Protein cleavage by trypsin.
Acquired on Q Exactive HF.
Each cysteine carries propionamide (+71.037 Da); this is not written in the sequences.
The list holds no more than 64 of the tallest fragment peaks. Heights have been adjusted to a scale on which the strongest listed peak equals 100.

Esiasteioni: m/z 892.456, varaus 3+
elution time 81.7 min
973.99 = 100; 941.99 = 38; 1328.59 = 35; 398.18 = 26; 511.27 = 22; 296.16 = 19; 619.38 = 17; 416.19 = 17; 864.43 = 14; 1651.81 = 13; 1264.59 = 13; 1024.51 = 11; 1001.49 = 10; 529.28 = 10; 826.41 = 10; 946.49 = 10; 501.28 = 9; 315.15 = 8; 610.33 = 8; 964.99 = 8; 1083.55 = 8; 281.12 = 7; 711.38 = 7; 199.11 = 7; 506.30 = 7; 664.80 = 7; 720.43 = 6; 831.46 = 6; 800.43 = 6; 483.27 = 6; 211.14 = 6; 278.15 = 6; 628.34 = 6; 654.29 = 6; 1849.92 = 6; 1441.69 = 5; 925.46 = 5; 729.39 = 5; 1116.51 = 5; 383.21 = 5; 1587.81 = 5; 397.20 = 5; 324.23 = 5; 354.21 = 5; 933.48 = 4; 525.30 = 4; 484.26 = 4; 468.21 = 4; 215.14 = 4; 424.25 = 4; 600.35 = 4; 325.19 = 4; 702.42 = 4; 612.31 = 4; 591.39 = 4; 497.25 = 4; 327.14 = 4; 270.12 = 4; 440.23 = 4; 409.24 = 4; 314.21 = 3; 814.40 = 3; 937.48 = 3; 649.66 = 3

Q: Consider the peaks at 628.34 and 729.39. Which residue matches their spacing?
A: The spacing comes out at 101.05. That corresponds to threonine (T), residue mass 101.05.

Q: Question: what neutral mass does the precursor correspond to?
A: 2674.346 Da, obtained as 3 × (m/z − 1.00728).

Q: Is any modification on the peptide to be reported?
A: Yes, this peptide has oxidation on M21.

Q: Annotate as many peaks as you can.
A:
468.21: y4
654.29: y5
864.43: y7
1001.49: y8
1116.51: y9
1328.59: y11
664.80: y11++
1441.69: y12
1651.81: y14
826.41: y14++
1849.92: y16
925.46: y16++
973.99: y17++
1024.51: y18++
315.15: b3
416.19: b4
529.28: b5
628.34: b6
729.39: b7
800.43: y7-CH4SO
1264.59: y11-CH4SO
1587.81: y14-CH4SO
941.99: y17-CH4SO++
964.99: y17-H2O++
398.18: b4-H2O
511.27: b5-H2O
610.33: b6-H2O
711.38: b7-H2O
501.28: a5
600.35: a6
199.11: int. TP
211.14: int. PI
215.14: int. TI
278.15: int. TPP-H2O
296.16: int. TPP
314.21: int. TIV
324.23: int. PII
409.24: int. PTPI
506.30: int. PPTPI
619.38: int. PPTPII

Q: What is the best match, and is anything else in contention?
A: AGWTIVTPPTPIIPDDHPLWM[Oxidation]SSK
P(correct): 0.99

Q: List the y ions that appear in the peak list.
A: y4, y5, y7, y8, y9, y11, y12, y14, y16, y17 and y18.